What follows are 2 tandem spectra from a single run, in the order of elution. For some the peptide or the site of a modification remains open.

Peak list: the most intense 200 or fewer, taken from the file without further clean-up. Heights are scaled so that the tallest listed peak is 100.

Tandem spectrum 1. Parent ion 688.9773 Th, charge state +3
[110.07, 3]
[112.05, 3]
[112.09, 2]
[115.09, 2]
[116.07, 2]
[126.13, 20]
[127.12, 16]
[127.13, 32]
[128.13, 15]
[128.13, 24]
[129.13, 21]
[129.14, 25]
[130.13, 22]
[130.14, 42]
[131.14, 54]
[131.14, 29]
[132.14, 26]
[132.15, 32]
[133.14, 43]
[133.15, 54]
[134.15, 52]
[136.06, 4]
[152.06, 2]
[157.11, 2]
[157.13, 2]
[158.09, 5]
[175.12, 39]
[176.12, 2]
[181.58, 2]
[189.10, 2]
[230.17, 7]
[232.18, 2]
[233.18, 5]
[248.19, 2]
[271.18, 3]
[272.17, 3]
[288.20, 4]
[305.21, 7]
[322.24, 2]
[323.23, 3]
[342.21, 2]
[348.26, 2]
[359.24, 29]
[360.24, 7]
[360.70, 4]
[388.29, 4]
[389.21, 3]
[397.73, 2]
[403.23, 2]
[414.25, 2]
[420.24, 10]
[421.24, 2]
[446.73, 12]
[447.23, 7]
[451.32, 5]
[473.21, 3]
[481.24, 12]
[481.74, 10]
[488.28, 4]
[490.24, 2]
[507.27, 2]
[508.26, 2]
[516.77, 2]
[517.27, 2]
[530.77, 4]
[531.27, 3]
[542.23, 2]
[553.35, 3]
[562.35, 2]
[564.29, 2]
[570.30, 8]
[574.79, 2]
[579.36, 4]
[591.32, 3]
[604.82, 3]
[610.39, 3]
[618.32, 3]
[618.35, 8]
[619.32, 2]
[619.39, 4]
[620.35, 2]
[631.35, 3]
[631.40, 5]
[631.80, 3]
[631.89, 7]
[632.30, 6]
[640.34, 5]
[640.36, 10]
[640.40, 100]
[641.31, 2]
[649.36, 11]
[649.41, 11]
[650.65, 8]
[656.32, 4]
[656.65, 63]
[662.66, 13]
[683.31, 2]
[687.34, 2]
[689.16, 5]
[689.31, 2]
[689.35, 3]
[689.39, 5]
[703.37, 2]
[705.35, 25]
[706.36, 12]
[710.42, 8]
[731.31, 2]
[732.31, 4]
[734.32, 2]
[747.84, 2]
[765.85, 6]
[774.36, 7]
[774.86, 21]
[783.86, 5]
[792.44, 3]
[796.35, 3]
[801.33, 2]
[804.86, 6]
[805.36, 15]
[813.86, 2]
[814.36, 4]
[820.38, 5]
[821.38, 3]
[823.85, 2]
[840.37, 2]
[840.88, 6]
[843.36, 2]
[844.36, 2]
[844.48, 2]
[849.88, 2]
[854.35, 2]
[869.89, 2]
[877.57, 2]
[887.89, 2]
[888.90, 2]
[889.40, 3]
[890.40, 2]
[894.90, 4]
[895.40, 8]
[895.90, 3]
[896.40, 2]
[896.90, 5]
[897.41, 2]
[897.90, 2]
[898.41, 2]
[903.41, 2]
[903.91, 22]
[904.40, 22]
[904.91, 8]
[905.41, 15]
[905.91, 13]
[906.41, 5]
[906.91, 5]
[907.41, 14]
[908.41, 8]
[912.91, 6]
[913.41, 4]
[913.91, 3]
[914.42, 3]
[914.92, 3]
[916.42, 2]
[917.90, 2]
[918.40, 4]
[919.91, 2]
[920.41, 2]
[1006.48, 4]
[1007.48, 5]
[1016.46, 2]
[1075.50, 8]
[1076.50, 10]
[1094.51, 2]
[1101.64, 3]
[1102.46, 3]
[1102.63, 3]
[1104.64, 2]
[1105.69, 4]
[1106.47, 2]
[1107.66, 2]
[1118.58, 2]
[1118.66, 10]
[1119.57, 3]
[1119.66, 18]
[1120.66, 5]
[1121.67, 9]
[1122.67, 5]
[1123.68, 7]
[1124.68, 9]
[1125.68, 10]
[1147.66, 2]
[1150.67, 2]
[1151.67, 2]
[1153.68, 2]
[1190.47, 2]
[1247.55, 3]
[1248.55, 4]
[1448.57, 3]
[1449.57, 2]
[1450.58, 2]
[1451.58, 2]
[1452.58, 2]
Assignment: [+304.2071]-DSGRGDS[+79.9663]VSDSGSDALR (near certain)
Chemical formula: C71[13C]7H131N24[15N]2O37P | Explained intensity: 52%
Assigned peaks: {"112.09": "immonium R-NH3", "126.13": "reporter", "127.12": "reporter", "127.13": "reporter", "128.13": "reporter", "128.13": "reporter", "129.13": "reporter", "129.14": "reporter", "130.13": "reporter", "130.14": "reporter", "131.14": "reporter", "131.14": "reporter", "132.14": "reporter", "132.15": "reporter", "133.14": "reporter", "133.15": "reporter", "134.15": "reporter", "157.11": "y(1)-H2O", "158.09": "y(1)-NH3", "175.12": "y(1)", "176.12": "y(1) 13C", "271.18": "y(2)-NH3", "288.20": "y(2)", "305.21": "cleaved tag", "342.21": "y(3)-NH3", "359.24": "y(3)", "360.24": "y(3) 13C", "360.70": "b(4)++", "389.21": "b(5)++", "420.24": "b(1)", "421.24": "b(1) 13C", "446.73": "b(6)++", "447.23": "b(6)++ 13C", "481.24": "b(7)-H3PO4++", "481.74": "b(7)-H3PO4++ 13C", "507.27": "b(2)", "530.77": "b(8)-H3PO4++", "531.27": "b(8)-H3PO4++ 13C", "564.29": "b(3)", "618.32": "y(6)", "619.32": "y(6) 13C", "631.80": "b(10)-H3PO4++", "656.32": "prec-H3PO4+++", "683.31": "prec-NH3+++", "687.34": "y(7)-H2O", "703.37": "b(4)-NH3", "705.35": "y(7)", "706.36": "y(7) 13C", "774.36": "y(16)-H3PO4++", "804.86": "b(14)-H3PO4++", "820.38": "y(8)", "821.38": "y(8) 13C", "840.37": "b(15)-H3PO4++", "889.40": "y(9)-H2O", "890.40": "y(9)-H2O 13C", "907.41": "y(9)", "908.41": "y(9) 13C", "1006.48": "y(10)", "1007.48": "y(10) 13C", "1075.50": "y(11)-H3PO4", "1076.50": "y(11)-H3PO4 13C", "1247.55": "y(13)-H3PO4", "1248.55": "y(13)-H3PO4 13C"}

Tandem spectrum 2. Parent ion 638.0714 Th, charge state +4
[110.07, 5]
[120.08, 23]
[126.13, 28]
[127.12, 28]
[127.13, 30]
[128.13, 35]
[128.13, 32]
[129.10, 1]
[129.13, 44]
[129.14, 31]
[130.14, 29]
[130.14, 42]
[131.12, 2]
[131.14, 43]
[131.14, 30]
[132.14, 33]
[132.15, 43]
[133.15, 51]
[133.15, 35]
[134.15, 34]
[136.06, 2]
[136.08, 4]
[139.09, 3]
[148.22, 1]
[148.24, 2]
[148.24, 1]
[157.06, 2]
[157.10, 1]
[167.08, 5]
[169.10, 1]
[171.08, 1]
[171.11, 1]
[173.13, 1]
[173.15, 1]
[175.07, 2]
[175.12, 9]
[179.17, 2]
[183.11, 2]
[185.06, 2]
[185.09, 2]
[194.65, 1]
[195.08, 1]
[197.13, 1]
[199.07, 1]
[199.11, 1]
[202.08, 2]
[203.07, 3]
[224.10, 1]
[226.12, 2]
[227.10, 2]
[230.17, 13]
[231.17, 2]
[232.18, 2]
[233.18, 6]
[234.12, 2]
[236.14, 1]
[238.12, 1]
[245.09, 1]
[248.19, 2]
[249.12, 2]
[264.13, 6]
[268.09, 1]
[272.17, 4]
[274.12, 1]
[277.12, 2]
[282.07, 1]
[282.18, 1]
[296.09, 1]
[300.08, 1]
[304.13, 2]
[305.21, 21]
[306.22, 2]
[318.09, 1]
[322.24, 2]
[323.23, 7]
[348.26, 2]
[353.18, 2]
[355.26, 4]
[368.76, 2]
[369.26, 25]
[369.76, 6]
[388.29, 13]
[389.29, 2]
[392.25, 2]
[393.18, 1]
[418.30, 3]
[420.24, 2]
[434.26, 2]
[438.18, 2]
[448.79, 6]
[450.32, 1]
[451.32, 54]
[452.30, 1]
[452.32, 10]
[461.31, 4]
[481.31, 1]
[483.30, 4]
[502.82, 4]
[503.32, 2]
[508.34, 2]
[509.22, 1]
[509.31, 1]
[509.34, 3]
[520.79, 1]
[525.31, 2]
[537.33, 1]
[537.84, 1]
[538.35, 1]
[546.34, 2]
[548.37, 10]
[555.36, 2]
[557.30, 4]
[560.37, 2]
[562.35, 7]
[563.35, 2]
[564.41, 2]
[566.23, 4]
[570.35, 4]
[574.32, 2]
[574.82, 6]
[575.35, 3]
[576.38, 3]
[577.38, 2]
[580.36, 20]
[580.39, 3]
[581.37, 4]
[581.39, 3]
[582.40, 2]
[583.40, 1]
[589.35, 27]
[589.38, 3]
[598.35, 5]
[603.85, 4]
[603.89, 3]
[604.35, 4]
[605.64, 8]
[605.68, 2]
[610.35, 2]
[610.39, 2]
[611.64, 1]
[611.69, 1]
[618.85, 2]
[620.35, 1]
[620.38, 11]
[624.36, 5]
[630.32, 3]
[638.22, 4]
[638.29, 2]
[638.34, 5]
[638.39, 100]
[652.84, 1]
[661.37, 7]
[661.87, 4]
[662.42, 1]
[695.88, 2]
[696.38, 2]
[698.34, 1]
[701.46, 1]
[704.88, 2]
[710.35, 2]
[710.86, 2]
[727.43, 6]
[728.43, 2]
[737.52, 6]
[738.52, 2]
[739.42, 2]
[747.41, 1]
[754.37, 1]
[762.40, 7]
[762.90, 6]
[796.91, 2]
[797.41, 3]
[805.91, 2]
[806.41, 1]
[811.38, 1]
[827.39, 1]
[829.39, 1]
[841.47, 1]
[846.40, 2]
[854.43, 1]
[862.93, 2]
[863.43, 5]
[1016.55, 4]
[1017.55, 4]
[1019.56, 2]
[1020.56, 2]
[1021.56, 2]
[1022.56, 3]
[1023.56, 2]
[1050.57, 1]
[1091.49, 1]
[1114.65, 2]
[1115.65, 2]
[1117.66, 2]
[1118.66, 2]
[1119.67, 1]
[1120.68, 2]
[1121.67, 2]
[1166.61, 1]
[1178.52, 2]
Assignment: [+304.2071]-K[+304.2071]PST[+79.9663]SDDSDSNFEK[+304.2071] (likely); else [+304.2071]-K[+304.2071]PS[+79.9663]TSDDSDSNFEK[+304.2071] (long shot); else [+304.2071]-K[+304.2071]PSTS[+79.9663]DDSDSNFEK[+304.2071] (long shot)
The peaks do not settle the modification site.
Assigned peaks for the leading candidate: {"120.08": "immonium F", "126.13": "reporter", "127.12": "reporter", "127.13": "reporter", "128.13": "reporter", "128.13": "reporter", "129.13": "reporter", "129.14": "reporter", "130.14": "reporter", "130.14": "reporter", "131.14": "reporter", "131.14": "reporter", "132.14": "reporter", "132.15": "reporter", "133.15": "reporter", "133.15": "reporter", "134.15": "reporter", "300.08": "int. SDD-H2O", "305.21": "cleaved tag", "306.22": "cleaved tag 13C", "318.09": "int. SDD", "369.26": "b(1)++", "369.76": "b(1)++ 13C", "451.32": "y(1)", "452.30": "b(3)-H2O++", "452.32": "y(1) 13C", "461.31": "b(3)++", "502.82": "b(4)-H3PO4++", "503.32": "b(4)-H3PO4++ 13C", "546.34": "b(5)-H3PO4++", "562.35": "y(2)-H2O", "563.35": "y(2)-H2O 13C", "580.36": "y(2)", "581.37": "y(2) 13C", "603.85": "b(6)-H3PO4++", "604.35": "b(6)-H3PO4++ 13C", "652.84": "b(6)++", "661.37": "b(7)-H3PO4++", "661.87": "b(7)-H3PO4++ 13C", "704.88": "b(8)-H3PO4++", "710.35": "b(7)++", "710.86": "b(7)++ 13C", "727.43": "y(3)", "728.43": "y(3) 13C", "737.52": "b(1)", "738.52": "b(1) 13C", "762.40": "b(9)-H3PO4++", "762.90": "b(9)-H3PO4++ 13C", "805.91": "b(10)-H3PO4++", "806.41": "b(10)-H3PO4++ 13C", "811.38": "b(9)++", "841.47": "y(4)", "862.93": "b(11)-H3PO4++"}

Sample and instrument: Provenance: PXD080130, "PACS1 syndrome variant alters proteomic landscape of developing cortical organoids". Taxonomy: Homo sapiens. Conditions of this sample: material: cortical organoids. The proteins underwent trypsin digestion. Run on Orbitrap Fusion Lumos, fragmented with HCD.